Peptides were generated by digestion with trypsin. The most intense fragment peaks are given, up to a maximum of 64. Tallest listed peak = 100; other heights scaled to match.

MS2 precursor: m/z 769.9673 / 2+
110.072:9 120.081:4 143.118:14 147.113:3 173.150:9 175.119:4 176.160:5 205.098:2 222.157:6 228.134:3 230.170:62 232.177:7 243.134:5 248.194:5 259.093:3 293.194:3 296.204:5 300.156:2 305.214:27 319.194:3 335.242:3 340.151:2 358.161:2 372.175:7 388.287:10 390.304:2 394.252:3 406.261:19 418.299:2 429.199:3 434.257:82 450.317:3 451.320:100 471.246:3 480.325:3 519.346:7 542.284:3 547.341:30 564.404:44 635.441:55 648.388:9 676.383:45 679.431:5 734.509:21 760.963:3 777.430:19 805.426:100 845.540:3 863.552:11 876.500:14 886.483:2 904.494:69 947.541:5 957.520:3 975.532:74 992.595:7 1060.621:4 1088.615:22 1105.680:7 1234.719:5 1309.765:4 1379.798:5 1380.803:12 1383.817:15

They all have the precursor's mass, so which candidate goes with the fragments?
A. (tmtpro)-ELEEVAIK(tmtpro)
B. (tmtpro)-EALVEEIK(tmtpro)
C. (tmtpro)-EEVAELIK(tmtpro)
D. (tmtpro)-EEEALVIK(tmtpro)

Option A. The counts of b and y ions that match are 14 for A, 6 for B, 6 for C and 6 for D.

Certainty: almost certain
Marked peaks: y1 451.320, y2 564.404, y3 635.441, y4 734.509, y5 863.552, y6 992.595, y7 1105.680, b1 434.257, b2 547.341, b3 676.383, b4 805.426, b5 904.494, b6 975.532, b7 1088.615, y5-H2O 845.540, b5-H2O 886.483, b6-H2O 957.520, a1 406.261, a2 519.346, a3 648.388, a4 777.430, a5 876.500, a6 947.541, a7 1060.621, precursor-H2O(2+) 760.963, internal-LE 243.134, internal-EE 259.093, internal-EVA 300.156, internal-EEV-H2O 340.151, internal-EEV 358.161, internal-LEE 372.175, internal-EEVA 429.199, internal-LEEV 471.246, intact tag 305.214